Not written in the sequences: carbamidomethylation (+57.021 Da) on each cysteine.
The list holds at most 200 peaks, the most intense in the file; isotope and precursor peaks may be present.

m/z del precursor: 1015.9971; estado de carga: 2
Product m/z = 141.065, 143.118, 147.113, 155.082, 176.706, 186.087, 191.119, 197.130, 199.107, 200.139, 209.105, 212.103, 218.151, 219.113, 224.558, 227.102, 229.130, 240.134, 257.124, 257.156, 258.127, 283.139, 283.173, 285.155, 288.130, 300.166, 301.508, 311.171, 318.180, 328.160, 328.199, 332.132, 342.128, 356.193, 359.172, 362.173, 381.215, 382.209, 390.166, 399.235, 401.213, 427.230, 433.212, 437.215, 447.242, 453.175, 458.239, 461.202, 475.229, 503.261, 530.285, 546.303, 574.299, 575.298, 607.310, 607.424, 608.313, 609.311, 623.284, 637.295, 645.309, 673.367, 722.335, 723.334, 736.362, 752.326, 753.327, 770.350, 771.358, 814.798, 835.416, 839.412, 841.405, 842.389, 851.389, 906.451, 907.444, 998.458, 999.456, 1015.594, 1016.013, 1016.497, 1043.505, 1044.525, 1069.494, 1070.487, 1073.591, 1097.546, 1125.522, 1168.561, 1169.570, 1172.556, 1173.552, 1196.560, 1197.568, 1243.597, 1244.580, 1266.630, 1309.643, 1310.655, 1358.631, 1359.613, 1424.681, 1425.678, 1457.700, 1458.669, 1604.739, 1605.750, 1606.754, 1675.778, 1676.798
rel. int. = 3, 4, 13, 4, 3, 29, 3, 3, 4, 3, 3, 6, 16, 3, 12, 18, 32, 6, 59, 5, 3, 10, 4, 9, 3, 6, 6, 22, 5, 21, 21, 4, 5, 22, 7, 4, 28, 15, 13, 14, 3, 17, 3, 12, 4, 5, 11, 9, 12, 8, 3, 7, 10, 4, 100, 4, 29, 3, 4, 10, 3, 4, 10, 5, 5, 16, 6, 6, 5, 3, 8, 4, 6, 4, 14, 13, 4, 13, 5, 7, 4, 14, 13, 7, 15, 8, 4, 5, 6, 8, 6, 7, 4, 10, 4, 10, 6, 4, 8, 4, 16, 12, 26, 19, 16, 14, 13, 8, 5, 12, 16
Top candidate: AGGAVAFVDAEHALDPEYAK (confidence 99%)
PTMs: none | Formula: C91H135N23O30 | Theoretical neutral mass: 2029.9745 Da | Precursor error: +2.5 ppm | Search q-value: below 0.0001 | Protein: Protein RecA (recA, A0ABY6IDK2) | Residues: 86-105 | Residues the ladder does not order: A1-G3, P16-E17
Peak assignments:
ion	m/z
y1	147.113
y2	218.151
y3	381.215
y5	607.310
y6	722.335
y7	835.416
y8	906.451
y9	1043.505
y10	1172.556
y11	1243.597
y12	1358.631
y13	1457.700
y14	1604.739
y15	1675.778
b3	186.087
b4	257.124
b5	356.193
b6	427.230
b7	574.299
b8	673.367
b12	1125.522
b13	1196.560
b14	1309.643
b15	1424.681
y2-H2O	200.139
a4	229.130
a5	328.199
a6	399.235
a7	546.303
internal-AF-CO	191.119
internal-PE-CO	199.107
internal-HA	209.105
internal-AF	219.113
internal-PE	227.102
internal-GGAV	285.155
internal-VAF	318.180
internal-DPE	342.128
internal-FVD	362.173
internal-PEY	390.166
internal-HALD	437.215
internal-DAEH	453.175
internal-PEYA	461.202
b4 isotope	258.127
b7 isotope	575.298
y5 isotope	608.313
y5 2nd isotope	609.311
y6 isotope	723.334
y10 isotope	1173.552
b13 isotope	1197.568
b14 isotope	1310.655
b15 isotope	1425.678
y14 isotope	1605.750
y14 2nd isotope	1606.754

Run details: The sample was taken from Streptomyces peucetius subsp. caesius. Protease used: trypsin. MS2 spectra: HCD, acquired on Q Exactive HF.